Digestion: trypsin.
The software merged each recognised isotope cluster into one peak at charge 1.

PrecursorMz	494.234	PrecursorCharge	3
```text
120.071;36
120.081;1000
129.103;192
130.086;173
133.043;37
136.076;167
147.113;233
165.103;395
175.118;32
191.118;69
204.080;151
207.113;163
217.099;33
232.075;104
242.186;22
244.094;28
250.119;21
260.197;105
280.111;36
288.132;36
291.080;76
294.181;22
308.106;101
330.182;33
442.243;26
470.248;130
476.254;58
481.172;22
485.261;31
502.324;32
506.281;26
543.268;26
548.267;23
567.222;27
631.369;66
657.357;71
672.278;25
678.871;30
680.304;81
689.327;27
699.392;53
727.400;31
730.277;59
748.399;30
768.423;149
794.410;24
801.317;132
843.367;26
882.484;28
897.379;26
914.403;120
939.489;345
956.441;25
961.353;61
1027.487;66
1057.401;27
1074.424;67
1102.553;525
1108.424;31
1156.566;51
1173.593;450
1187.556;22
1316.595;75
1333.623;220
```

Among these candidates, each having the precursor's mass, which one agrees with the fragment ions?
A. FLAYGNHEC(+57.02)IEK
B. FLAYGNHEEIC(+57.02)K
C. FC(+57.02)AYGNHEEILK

C, i.e. FC(+57.02)AYGNHEEILK. b and y ions matched to peaks: 2 for A, 2 for B and 12 for C.

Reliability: secure, 99%
Assignments:
imm F: 120.081
y(1)-18: 129.103
y(1)-17: 130.086
imm C(cam): 133.043
imm Y: 136.076
y(1): 147.113
int(C(+57.02)A-28): 204.080
int(C(+57.02)A): 232.075
y(2)-18: 242.186
y(2): 260.197
a(2): 280.111
b(2): 308.106
y(8)(2+): 470.248
int(EEIL): 485.261
y(4): 502.324
y(9)-17(2+): 543.268
y(5): 631.369
y(6): 768.423
y(8): 939.489
y(9): 1102.553
b(9): 1108.424
y(10)-17: 1156.566
y(10): 1173.593
y(11): 1333.623